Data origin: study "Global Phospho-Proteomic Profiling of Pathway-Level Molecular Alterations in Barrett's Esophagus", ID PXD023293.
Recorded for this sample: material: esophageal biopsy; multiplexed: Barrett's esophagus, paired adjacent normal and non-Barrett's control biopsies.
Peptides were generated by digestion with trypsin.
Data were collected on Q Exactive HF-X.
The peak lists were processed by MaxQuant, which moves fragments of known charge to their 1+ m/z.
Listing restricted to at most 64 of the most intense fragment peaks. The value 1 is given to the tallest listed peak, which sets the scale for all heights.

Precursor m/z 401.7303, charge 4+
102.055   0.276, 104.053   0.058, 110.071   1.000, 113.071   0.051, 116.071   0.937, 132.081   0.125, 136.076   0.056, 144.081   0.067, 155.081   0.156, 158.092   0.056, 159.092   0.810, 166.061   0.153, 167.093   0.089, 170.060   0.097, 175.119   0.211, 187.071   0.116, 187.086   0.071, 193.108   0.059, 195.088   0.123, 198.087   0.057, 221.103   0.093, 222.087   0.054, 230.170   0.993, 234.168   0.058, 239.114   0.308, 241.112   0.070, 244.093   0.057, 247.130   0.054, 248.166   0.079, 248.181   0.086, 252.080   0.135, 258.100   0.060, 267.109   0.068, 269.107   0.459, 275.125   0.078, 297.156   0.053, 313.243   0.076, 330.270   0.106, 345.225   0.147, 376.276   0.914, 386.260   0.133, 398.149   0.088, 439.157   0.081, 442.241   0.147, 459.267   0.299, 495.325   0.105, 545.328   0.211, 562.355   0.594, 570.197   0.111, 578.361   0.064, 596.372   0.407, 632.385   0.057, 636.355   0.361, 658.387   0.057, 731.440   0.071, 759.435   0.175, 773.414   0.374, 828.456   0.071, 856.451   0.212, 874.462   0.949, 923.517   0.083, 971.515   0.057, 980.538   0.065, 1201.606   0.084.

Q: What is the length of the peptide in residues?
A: It has 9 residues.

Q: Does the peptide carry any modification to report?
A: Yes, it is modified: a TMT 6/10/11-plex tag on K3 and a TMT 6/10/11-plex tag on K9.

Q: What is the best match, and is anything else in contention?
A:
#1 THK(+229.16)YDPAWK(+229.16), probability 0.99

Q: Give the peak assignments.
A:
110.071 → H immonium
136.076 → Y immonium
159.092 → W immonium
221.103 → b2-H2O
230.170 → intact tag
239.114 → b2
376.276 → y1
495.325 → HK(+229.16) internal
545.328 → y2-NH3
562.355 → y2
578.361 → b3-H2O
596.372 → b3
636.355 → K(+229.16)YD internal
658.387 → HK(+229.16)Y internal
731.440 → a4
759.435 → b4
773.414 → HK(+229.16)YD internal
856.451 → b5-H2O
874.462 → b5
971.515 → b6

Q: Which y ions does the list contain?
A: y1 and y2.

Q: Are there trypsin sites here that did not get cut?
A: Yes, 1: after K3.